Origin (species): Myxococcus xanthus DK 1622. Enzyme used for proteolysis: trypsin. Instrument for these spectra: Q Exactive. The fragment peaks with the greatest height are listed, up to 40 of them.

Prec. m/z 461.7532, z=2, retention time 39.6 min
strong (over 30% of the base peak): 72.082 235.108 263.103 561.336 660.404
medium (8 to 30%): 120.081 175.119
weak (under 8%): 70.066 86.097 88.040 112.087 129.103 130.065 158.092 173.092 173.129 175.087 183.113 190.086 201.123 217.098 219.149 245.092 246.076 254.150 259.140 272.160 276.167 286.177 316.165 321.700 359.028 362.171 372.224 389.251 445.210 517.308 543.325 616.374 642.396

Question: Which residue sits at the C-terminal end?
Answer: Arginine, R.

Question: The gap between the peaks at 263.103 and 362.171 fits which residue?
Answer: Taking the difference yields 99.068, in agreement with valine (V), residue mass 99.068.

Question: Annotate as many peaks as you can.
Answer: {"175.119": "y1 +R", "276.167": "y2 +T", "389.251": "y3 +L", "561.336": "y5 +TA", "660.404": "y6 +V", "263.103": "b2 +DF", "362.171": "b3 +V", "158.092": "y1-NH3", "259.140": "y2-NH3", "372.224": "y3-NH3", "543.325": "y5-H2O", "642.396": "y6-H2O", "321.700": "y6-H2O++", "245.092": "b2-H2O", "445.210": "b4-H2O", "88.040": "a1", "235.108": "a2", "173.092": "internal TA", "173.129": "internal VT-CO", "183.113": "internal VT-H2O", "201.123": "internal VT", "254.150": "internal VTA-H2O", "272.160": "internal VTA", "286.177": "internal TAL", "72.082": "imm(V)", "86.097": "imm(L/I)", "112.087": "imm(R-NH3)", "120.081": "imm(F)"}

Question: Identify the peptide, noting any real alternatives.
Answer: DFVTALTR (high)